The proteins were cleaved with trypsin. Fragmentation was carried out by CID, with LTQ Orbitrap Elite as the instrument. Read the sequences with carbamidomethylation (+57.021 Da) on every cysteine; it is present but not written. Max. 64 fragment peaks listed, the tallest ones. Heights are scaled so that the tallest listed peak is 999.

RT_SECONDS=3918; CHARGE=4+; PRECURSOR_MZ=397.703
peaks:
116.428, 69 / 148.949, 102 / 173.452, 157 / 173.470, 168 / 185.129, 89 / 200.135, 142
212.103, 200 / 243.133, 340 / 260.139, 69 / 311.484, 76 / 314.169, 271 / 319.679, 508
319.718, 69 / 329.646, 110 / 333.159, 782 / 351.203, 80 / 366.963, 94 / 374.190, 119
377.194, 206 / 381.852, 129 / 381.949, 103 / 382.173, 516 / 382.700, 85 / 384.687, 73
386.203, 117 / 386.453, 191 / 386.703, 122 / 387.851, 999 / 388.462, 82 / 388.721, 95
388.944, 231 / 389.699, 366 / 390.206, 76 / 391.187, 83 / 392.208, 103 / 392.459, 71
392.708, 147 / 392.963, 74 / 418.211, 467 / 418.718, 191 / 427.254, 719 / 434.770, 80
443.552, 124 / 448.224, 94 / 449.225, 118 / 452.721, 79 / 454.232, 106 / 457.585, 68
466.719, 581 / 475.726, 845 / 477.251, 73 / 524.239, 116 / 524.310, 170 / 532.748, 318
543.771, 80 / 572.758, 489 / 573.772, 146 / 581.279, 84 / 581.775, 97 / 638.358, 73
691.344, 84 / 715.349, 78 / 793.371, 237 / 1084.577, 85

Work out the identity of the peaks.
{"185.129": "int(AI)", "212.103": "int(PN)", "243.133": "b2", "260.139": "y6³⁺", "314.169": "b3", "333.159": "y5²⁺", "387.851": "y10³⁺", "389.699": "y6²⁺", "418.211": "y7²⁺", "427.254": "b4", "449.225": "y12³⁺", "466.719": "y8-H2O²⁺", "475.726": "y8²⁺", "524.239": "y9-NH3²⁺", "524.310": "b5", "532.748": "y9²⁺", "572.758": "y10-NH3²⁺", "581.279": "y10²⁺", "581.775": "y10²⁺ M+1", "638.358": "b6", "793.371": "b8-NH3"}

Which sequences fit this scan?
LEAIPNS(+27.99)GLDHTHR
Confidence: 0.90

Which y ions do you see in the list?
y5, y6, y7, y8, y9, y10 and y12.

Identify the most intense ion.
Identity of m/z 387.851: y10³⁺ - the last 10 residues (PNSGLDHTHR), charge 3+.

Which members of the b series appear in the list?
b2, b3, b4, b5 and b6.

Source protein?
Choline transporter-like protein 1 (Slc44a1, Q6X893), residues 75 to 88.